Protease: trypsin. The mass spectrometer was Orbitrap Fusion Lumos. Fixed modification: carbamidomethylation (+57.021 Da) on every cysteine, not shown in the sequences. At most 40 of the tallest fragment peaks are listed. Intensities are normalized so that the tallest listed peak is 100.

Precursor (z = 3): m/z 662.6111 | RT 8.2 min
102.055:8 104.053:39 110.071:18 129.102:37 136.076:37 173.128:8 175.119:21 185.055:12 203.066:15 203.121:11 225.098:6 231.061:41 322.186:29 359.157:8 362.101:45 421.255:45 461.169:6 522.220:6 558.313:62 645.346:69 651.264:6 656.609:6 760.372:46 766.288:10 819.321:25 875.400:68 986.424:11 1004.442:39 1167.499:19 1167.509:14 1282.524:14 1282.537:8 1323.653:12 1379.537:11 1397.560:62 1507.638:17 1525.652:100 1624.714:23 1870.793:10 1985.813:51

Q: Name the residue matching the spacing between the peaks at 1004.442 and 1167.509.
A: The separation is 163.067, consistent with tyrosine (Y) at residue mass 163.063.

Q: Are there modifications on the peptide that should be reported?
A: Negative.

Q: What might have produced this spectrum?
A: DDMVKDDYEDDSHVFR, 0.99

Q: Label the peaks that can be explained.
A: 102.055 [immonium E], 104.053 [immonium M], 110.071 [immonium H], 136.076 [immonium Y], 175.119 [y1], 203.066 [a2], 225.098 [int(SH)], 231.061 [b2], 322.186 [y2], 359.157 [int(KDD)], 362.101 [b3], 421.255 [y3], 461.169 [b4], 522.220 [int(KDDY)], 558.313 [y4], 645.346 [y5], 656.609 [p-H2O+++], 760.372 [y6], 819.321 [b7], 875.400 [y7], 986.424 [y8-H2O], 1004.442 [y8], 1167.509 [y9], 1282.537 [y10], 1379.537 [y11-H2O], 1397.560 [y11], 1507.638 [y12-H2O], 1525.652 [y12], 1624.714 [y13], 1870.793 [y15], 1985.813 [p]

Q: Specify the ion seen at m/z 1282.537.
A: m/z 1282.537, ion y10, the last 10 residues (DYEDDSHVFR), charge 1+.

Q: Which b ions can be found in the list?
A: b2, b3, b4 and b7.